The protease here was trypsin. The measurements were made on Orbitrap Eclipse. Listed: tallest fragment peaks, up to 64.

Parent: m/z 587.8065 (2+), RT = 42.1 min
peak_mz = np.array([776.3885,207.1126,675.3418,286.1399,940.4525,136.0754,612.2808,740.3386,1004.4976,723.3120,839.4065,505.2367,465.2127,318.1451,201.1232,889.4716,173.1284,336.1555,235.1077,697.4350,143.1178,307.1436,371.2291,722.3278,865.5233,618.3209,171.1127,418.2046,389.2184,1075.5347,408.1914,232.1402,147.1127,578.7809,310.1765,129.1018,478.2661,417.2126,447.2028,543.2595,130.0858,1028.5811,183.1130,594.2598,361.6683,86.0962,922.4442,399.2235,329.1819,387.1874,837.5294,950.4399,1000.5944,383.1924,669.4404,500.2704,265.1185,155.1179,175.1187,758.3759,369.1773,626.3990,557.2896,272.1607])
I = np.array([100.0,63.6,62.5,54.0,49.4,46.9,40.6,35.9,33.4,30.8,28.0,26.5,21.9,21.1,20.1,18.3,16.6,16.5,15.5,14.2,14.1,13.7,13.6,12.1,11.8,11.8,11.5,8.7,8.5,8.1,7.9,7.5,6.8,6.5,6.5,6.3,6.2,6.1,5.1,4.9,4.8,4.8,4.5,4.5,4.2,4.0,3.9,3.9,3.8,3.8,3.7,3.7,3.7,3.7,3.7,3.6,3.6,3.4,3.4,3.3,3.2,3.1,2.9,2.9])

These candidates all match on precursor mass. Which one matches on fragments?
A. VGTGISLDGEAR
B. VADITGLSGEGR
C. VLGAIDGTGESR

VADITGLSGEGR, choice B.

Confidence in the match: almost certain
Identified fragments: {"y1": 175.1187, "y2": 232.1402, "y4": 418.2046, "y5": 505.2367, "y6": 618.3209, "y7": 675.3418, "y8": 776.3885, "y9": 889.4716, "y10": 1004.4976, "y11": 1075.5347, "b2": 171.1127, "b3": 286.1399, "b4": 399.2235, "b5": 500.2704, "b6": 557.2896, "y8-H2O": 758.3759, "a2": 143.1178, "a4": 371.2291, "internal-ITG": 272.1607, "internal-DITG": 387.1874, "imm(L/I)": 86.0962}
Probably mixed in: AYTVQFGTC[Carbamidomethyl]K/2 at m/z 587.78, with y1 147.1127, b2 235.1077, y2 307.1436, b3 336.1555, y3 408.1914, y4 465.2127, y5 612.2808, y6 740.3386, y7 839.4065, y8 940.4525